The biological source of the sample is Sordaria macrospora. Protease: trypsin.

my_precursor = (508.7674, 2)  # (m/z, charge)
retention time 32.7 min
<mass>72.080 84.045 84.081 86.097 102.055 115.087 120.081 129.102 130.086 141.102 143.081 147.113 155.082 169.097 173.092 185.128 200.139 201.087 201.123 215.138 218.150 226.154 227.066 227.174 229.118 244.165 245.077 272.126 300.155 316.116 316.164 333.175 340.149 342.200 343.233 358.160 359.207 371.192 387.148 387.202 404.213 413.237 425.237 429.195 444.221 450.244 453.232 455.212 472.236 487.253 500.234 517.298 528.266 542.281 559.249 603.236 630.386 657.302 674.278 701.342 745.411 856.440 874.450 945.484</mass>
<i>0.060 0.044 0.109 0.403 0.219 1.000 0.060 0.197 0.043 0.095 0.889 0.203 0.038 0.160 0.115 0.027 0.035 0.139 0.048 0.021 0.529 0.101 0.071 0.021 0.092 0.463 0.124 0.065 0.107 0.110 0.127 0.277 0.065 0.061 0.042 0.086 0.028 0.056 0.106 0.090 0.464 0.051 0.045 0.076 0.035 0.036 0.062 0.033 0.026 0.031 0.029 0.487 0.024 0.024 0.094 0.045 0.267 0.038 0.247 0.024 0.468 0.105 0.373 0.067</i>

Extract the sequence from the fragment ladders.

Precursor neutral mass is 1015.520 Da (m/z 508.7674, charge state 2+).

The y series goes from the C-terminus, and its starting value is water plus a proton (19.018):
y1 147.113: +128.095 = K
y2 218.150: +71.037 = A
y3 333.175: +115.025 = D
y4 404.213: +71.038 = A
y5 517.298: +113.085 = L/I
y6 630.386: +113.088 = L/I
y7 745.411: +115.025 = D
y8 874.450: +129.039 = E
y9 945.484: +71.034 = A
From the final y ion to the whole peptide (MH+): 71.04 = A

b ladder, read from the N-terminal end, beginning with a proton (1.007):
b2 143.081: +142.074 = tentatively A + A
b3 272.126: +129.045 = E
b4 387.148: +115.022 = D
b5 500.234: +113.086 = L/I

Match: AAEDLLADAK, calculated mass 1015.519 Da. Caveat: nothing in these steps tells L from I.

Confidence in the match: 99%
Fragment matches: 115.09 a2+ | 143.08 b2+ | 218.15 y2+ | 517.30 y5+ | 745.41 y7+ | 404.21 y4+ | 86.10 L/I immonium | 874.45 y8+ | 333.18 y3+ | 630.39 y6+ | 102.06 E immonium | 147.11 y1+ | 129.10 y1-H2O+ | 201.09 AE internal | 245.08 ED internal | 173.09 AE-CO internal | 316.12 AED internal | 84.08 K-NH3 immonium | 300.16 LAD internal | 387.15 b4+ | 856.44 y8-H2O+ | 229.12 DL internal | 358.16 EDL internal | 429.20 AEDL internal | 227.07 ED-H2O internal | 945.48 y9+ | 340.15 EDL-H2O internal | 272.13 b3+ | 342.20 DLL internal | 371.19 LADA internal | 413.24 DLLA internal | 201.12 y2-NH3+ | 84.05 E-H2O immonium | 130.09 y1-NH3+ | 200.14 y2-H2O+ | 500.23 b5+ | 185.13 LA internal | 472.24 a5+ | 227.17 LL internal